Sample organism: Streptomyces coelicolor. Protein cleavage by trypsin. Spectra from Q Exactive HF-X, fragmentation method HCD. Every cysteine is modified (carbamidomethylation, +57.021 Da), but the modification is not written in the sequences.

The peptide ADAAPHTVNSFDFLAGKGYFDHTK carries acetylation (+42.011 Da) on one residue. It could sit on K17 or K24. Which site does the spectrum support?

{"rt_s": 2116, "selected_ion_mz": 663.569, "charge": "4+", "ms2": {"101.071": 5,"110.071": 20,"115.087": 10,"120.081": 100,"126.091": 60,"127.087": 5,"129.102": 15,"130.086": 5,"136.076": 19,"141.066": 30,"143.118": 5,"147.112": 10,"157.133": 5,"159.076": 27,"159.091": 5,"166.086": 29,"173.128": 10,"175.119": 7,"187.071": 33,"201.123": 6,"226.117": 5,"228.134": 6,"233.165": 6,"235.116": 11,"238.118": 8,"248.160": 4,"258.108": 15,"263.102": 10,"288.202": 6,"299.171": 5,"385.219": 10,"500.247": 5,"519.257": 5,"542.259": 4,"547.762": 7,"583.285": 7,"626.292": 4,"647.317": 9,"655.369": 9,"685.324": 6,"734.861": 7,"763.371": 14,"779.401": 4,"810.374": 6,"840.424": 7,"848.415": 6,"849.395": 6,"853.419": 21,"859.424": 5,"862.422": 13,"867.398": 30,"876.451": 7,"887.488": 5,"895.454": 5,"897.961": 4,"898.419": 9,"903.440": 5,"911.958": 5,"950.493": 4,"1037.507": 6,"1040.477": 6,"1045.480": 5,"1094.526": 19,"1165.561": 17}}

The signal assigned to y1 at 147.112, y3 at 385.219 and y7 at 867.398 is compatible with K17 and not with K24. ADAAPHTVNSFDFLAGK[Acetyl]GYFDHTK, modified at K17.

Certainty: 99%
Explained peaks: 110.071 is immonium H | 120.081 is immonium F | 126.091 is immonium K(ac)-NH3 | 129.102 is y1-H2O | 130.086 is y1-NH3 | 136.076 is immonium Y | 143.118 is immonium K(ac) | 147.112 is y1 | 159.076 is a2 | 173.128 is internal TV-CO | 187.071 is b2 | 201.123 is internal TV | 228.134 is internal GK[Acetyl] | 235.116 is internal PH | 248.160 is y2 | 258.108 is b3 | 263.102 is internal FD | 299.171 is internal AGK[Acetyl] | 385.219 is y3 | 500.247 is y4 | 519.257 is y8++ | 547.762 is y9++ | 583.285 is y10++ | 647.317 is y5 | 763.371 is b8 | 810.374 is y6 | 849.395 is y7-H2O | 867.398 is y7 | 1037.507 is y8 | 1094.526 is y9 | 1165.561 is y10